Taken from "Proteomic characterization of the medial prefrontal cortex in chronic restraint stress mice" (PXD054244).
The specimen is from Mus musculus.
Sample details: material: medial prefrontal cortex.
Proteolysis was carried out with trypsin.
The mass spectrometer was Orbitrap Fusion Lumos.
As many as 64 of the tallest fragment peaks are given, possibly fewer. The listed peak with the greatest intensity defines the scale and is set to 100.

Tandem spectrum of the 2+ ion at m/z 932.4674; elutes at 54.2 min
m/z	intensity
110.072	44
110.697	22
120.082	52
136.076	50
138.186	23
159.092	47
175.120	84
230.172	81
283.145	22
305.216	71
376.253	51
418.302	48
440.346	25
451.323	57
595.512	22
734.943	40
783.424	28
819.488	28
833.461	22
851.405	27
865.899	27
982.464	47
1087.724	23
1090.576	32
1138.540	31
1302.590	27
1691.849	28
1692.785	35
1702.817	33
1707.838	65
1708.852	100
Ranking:
1) (+304.21)-AWC(+57.02)EMVGIQYFR (prob. 99%)
Mods: a TMTpro tag on the N-terminus and carbamidomethylation on C3 | Elemental formula: C79[13C]7H127N19[15N]2O21S2 | Theoretical neutral mass: 1862.9132 Da | Precursor error: +3.8 ppm | Explained intensity: 40% | Backbone bonds with an ion: 7 of 11 | From protein: 85/88 kDa calcium-independent phospholipase A2 (Pla2g6, P97819) | Position in protein: 749-760 | Species: Mus musculus | Measured neutral mass: 1862.920 Da | Order not shown by the fragments: C3-E4, I8-F11
Marked peaks:
175.120,y1 +R
783.424,y6
1302.590,y10
376.253,b1 +(+304.21)-A
851.405,b4 +WC(+57.02)E
982.464,b5 +M
1138.540,b7 +VG
120.082,immonium F
136.076,immonium Y
159.092,immonium W
305.216,intact tag